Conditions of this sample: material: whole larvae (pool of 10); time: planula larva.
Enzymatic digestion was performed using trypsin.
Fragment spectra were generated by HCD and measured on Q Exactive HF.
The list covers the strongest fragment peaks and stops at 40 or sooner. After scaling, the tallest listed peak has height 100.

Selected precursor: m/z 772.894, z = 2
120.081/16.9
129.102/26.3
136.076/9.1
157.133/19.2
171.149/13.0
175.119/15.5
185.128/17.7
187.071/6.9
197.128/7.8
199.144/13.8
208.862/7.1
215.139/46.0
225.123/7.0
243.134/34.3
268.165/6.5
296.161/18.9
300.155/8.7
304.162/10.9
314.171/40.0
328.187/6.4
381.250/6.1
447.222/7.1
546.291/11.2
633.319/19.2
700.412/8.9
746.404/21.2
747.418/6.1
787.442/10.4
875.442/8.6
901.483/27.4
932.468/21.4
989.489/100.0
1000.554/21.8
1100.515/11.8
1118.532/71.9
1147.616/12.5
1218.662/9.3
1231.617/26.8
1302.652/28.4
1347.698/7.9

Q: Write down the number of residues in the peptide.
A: Residue count: 14.

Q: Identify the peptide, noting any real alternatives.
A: EIALEGGELSIEER, probability 99%

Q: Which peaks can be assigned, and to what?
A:
157.133 → internal IA-28
175.119 → y1
185.128 → internal IA
187.071 → internal EG
215.139 → a2
225.123 → b2-18
243.134 → b2
296.161 → b3-18
300.155 → internal LEG
304.162 → y2
314.171 → b3
546.291 → y4
633.319 → y5
746.404 → y6
875.442 → y7
932.468 → y8
989.489 → y9
1100.515 → y10-18
1118.532 → y10
1231.617 → y11
1302.652 → y12

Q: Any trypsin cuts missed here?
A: No.

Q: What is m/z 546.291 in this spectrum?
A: m/z 546.291 represents y4, namely the last 4 residues (IEER), charge 1+.

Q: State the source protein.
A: 14-3-3 domain-containing protein (pdam_00013981, A0A3M6TIC7, Pocillopora damicornis), residues 29 to 42 (other genes whose proteins hold it: 1).